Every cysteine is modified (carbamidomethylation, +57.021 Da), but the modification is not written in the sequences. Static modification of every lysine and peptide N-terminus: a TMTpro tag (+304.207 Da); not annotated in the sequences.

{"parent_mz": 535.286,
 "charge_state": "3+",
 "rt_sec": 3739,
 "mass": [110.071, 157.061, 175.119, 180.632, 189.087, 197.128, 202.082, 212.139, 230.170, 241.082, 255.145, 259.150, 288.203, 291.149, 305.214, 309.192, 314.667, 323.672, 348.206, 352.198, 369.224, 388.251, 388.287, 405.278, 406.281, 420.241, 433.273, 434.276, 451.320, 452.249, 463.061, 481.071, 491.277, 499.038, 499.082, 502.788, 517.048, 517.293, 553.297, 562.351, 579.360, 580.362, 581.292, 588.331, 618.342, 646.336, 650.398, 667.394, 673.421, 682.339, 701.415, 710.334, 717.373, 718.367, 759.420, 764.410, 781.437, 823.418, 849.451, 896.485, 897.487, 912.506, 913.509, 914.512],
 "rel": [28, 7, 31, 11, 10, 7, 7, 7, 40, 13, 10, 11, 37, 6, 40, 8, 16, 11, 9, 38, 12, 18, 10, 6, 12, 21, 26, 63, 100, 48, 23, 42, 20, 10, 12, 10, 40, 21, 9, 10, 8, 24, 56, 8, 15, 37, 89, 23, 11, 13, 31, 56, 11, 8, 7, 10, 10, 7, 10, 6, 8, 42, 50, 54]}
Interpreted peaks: 451.32: y1; 710.33: b3; 581.29: b2; 452.25: b1; 305.21: intact tag; 646.34: b3-CH4SO; 580.36: y2; 667.39: y3; 517.29: b2-CH4SO; 682.34: a3; 562.35: y2-H2O; 781.44: y4; 764.41: y4-NH3; 553.30: a2; 823.42: b4; 759.42: b4-CH4SO
Likeliest peptide: M[Oxidation]EELNSEK - 99%
Modifications: oxidation on M1 | Elemental formula: C55[13C]14H116N12[15N]4O24S | Explained intensity: 32% | Bond coverage: 7 of 7 | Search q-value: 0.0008 | Source protein: Glycogen debranching enzyme (AGL, P35573) | Residues: 378-385 | Taxon: Homo sapiens

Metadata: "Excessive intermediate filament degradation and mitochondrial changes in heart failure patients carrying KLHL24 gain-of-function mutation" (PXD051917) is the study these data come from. Source organism: Homo sapiens. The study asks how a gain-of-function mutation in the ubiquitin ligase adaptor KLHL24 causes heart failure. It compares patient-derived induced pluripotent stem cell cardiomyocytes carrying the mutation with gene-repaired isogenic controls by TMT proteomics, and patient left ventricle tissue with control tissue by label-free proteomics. Enzyme: trypsin. The peptide ions were fragmented by HCD; the mass spectrometer was Orbitrap Exploris 480.